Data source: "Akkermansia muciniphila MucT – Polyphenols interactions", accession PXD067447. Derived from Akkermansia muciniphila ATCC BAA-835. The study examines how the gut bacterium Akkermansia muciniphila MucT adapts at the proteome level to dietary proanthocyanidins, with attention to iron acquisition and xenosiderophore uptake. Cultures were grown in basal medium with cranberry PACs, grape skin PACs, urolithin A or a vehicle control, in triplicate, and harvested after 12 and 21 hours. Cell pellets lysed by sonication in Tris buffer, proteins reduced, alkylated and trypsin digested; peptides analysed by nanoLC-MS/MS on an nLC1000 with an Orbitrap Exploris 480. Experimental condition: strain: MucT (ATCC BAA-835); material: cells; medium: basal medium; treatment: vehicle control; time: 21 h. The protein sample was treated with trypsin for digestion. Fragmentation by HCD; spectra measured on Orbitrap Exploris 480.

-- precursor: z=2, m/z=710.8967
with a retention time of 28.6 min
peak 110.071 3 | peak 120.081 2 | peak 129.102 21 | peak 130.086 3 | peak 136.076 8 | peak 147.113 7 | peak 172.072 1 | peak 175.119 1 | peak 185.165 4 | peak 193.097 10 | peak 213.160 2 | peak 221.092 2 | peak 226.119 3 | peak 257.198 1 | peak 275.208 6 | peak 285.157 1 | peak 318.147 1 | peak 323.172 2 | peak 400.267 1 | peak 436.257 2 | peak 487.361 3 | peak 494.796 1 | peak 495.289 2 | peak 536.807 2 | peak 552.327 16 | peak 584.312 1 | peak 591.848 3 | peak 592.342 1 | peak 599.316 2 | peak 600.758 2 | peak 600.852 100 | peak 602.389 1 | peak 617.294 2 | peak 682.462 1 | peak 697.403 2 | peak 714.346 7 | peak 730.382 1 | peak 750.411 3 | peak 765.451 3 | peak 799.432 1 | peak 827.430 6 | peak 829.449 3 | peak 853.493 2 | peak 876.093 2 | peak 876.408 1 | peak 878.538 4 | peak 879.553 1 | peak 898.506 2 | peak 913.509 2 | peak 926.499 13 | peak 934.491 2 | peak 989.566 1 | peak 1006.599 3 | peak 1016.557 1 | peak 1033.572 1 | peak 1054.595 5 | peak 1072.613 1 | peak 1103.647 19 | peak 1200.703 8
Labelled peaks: 147.113 y1 +K, 275.208 y2 +K, 487.361 y4 +LV, 602.389 y5 +D, 765.451 y6 +Y, 878.538 y7 +L, 1006.599 y8 +Q, 1103.647 y9 +P, 552.327 y9^2, 1200.703 y10 +P, 600.852 y10^2, 221.092 b2 +GY, 318.147 b3 +P, 129.102 y1-H2O, 130.086 y1-NH3, 257.198 y2-H2O, 989.566 y8-NH3, 494.796 y8-H2O^2, 495.289 y8-NH3^2, 591.848 y10-H2O^2, 592.342 y10-NH3^2, 193.097 a2, 185.165 internal LV-CO, 213.160 internal LV, 226.119 internal PQ, 323.172 internal PPQ, 436.257 internal PPQL, 599.316 internal PPQLY, 617.294 internal PQLYD, 714.346 internal PPQLYD, 730.382 internal PQLYDL, 136.076 immonium Y
Assignment: GYPPQLYDLVKK
Confidence: 99%
Formula: C68H105N15O18 | Backbone bonds with an ion: 9 of 11 | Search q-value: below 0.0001 | Protein's organism: Akkermansia muciniphila